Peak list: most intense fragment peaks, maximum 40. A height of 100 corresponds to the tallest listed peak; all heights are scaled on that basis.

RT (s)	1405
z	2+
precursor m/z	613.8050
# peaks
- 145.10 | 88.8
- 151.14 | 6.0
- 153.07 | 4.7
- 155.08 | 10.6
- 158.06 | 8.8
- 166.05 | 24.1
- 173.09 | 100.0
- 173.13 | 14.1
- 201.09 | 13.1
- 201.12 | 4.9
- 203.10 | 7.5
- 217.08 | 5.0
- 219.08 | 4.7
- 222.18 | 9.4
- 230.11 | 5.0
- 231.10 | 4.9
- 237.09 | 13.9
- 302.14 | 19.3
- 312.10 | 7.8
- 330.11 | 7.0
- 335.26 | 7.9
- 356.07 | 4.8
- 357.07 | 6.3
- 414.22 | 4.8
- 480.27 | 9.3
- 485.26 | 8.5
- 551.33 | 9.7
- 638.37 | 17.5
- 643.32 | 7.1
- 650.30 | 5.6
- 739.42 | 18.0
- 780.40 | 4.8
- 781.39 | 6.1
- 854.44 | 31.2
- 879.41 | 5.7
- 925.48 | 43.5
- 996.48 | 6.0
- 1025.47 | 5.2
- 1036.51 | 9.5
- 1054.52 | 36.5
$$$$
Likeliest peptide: TAEADTSSELAK(+4)
Estimated probability: 99%
Formula: C49H79[2H]4N13O23
Calculated monoisotopic mass: 1225.5976 Da
Precursor mass error: -1.7 ppm
Backbone bonds with an ion: 9 of 11
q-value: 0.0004
Organism: Homo sapiens
Measured neutral mass: 1225.595 Da
Peak identities:
- b2, 173.09
- a2, 145.10
- y9, 925.48
- y10, 1054.52
- y8, 854.44
- b3, 302.14
- y7, 739.42
- y6, 638.37
- internal AE, 201.09
- b2-H2O, 155.08
- y5, 551.33
- y10-H2O, 1036.51
- y2, 222.18
- y3, 335.26
- y1, 151.14
- internal DT, 217.08

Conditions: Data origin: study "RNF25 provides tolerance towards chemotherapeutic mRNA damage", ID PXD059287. The sample comes from Homo sapiens. The sample: strain: HAP1; material: cells; dose: 5 µM; time: 4 hours; extract: diGly (ubiquitin remnant) peptide enrichment. Peptides were generated by digestion with trypsin. The mass spectrometer used was Q Exactive Plus, with HCD as the fragmentation method.